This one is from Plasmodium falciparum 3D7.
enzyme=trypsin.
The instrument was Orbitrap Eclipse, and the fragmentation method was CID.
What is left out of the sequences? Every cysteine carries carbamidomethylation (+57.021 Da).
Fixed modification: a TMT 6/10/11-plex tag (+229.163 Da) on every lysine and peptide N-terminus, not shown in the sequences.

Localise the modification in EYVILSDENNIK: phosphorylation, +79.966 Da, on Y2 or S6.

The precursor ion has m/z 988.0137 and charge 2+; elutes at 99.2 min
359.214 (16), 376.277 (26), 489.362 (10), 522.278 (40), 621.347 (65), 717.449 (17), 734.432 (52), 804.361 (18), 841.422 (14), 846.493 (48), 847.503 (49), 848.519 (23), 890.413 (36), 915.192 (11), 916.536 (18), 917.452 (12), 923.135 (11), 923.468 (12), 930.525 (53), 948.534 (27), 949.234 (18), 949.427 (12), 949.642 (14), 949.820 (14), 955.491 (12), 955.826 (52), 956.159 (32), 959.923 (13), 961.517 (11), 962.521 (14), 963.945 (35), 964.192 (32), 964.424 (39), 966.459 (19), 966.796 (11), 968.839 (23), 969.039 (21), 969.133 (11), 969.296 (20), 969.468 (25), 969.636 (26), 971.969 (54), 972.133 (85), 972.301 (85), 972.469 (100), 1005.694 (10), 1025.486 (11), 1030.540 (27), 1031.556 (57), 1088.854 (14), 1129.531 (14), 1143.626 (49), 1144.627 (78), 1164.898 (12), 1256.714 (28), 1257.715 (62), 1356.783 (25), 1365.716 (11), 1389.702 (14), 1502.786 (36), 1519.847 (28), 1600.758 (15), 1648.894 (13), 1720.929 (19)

What is seen for b2 at 522.278, b3 at 621.347 and b4 at 734.432 fits S6 and does not fit Y2. Result: site S6, EYVILS[+79.9663]DENNIK.

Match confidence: 99%
Annotation:
b1 359.214
y1 376.277
y2 489.362
b2 522.278
b3 621.347
y4 717.449
b4 734.432
y5 846.493
y5 iso1 847.503
b6-H3PO4 916.536
y6 961.517
y7-H3PO4 1030.540
b7-H3PO4 1031.556
y8-H3PO4 1143.626
y9-H3PO4 1256.714